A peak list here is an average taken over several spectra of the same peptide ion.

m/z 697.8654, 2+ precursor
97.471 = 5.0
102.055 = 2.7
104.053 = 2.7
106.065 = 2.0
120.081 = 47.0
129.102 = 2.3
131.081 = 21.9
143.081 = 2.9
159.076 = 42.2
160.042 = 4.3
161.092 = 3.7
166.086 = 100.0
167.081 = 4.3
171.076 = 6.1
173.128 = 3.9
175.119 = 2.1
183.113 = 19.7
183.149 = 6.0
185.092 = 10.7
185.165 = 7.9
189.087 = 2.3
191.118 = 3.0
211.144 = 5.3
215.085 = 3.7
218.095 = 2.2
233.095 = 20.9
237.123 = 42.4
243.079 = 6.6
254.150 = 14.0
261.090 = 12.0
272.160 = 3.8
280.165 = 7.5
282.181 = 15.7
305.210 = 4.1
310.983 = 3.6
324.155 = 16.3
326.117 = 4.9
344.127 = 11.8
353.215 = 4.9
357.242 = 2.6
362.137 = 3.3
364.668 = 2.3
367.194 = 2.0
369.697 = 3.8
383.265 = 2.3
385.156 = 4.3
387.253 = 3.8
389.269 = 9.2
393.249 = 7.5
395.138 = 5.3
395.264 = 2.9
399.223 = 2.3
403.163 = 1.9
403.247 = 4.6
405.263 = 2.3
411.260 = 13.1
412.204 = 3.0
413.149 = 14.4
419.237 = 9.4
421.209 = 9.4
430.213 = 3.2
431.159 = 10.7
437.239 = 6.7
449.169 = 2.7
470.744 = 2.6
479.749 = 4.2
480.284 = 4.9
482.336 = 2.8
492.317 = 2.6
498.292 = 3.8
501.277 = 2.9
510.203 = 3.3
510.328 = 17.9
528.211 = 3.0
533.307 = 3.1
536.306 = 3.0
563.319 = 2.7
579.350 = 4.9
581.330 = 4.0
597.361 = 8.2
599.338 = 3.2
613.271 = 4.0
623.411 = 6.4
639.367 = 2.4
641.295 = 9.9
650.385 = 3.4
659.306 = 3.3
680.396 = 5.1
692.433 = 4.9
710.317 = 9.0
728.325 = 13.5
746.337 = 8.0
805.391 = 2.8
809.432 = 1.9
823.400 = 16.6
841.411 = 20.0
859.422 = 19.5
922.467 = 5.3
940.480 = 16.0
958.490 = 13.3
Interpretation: EMTSPLSLVISAF - 99%
Backbone bonds with an ion: 10 of 12; Protein: Phosphoribosylformylglycinamidine synthase (purL, P15254); Residues: 793-805; Protein's organism: Escherichia coli; Residues whose order the peaks leave open: E1-M2, P5-L6
Marked peaks:
a1: 102.055
imm. M: 104.053
imm. F: 120.081
internal SA-CO: 131.081
internal SA: 159.076
internal TS-CO: 161.092
y1: 166.086
internal SP-H2O: 167.081
internal TS-H2O: 171.076
internal PL-CO: 183.149
internal SP: 185.092
internal TS: 189.087
internal PL: 211.144
a2: 233.095
y2: 237.123
b2-H2O: 243.079
internal ISA-H2O: 254.150
b2: 261.090
internal ISA: 272.160
y3: 324.155
b3-H2O: 344.127
b3: 362.137
internal TSPL: 399.223
internal PLSL: 411.260
b4-H2O: 431.159
y4: 437.239
b4: 449.169
internal PLSLV: 510.328
b5-H2O: 528.211
y5: 536.306
internal PLSLVI: 623.411
b6-H2O: 641.295
b6: 659.306
b7-H2O: 728.325
b7: 746.337
b8-H2O: 841.411
b8: 859.422
b9-H2O: 940.480
b9: 958.490

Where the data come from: Biological source: Escherichia coli. How were the ions fragmented? By HCD.